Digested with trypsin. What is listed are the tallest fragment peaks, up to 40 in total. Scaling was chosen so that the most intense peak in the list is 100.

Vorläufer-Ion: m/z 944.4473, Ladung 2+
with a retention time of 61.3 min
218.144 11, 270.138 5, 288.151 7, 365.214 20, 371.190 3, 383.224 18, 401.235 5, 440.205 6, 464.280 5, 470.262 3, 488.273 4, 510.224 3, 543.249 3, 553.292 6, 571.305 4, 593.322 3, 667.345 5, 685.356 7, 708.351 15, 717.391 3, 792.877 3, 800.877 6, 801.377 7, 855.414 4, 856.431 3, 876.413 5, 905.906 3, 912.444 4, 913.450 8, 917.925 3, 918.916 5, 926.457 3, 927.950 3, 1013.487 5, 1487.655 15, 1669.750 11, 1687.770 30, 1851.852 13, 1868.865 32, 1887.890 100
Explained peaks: 1887.890 (precursor); 1687.770 (y16); 365.214 (y3); 383.224 (b4-H2O); 708.351 (y6); 1487.655 (y14); 1669.750 (y16-H2O); 218.144 (y2); 685.356 (b7-H2O); 801.377 (y15++ iso1); 288.151 (b3); 800.877 (y15++); 270.138 (b3-H2O); 401.235 (b4); 464.280 (y4); 1013.487 (y9); 488.273 (b5); 855.414 (y7); 912.444 (y8); 571.305 (b6-H2O); 593.322 (y5); 470.262 (b5-H2O)
Peptide candidates: {"SISISTNGDTGFDEVFAK": "very high, 99%"}
Error: -5.2 ppm; Neutral mass: 1886.880 Da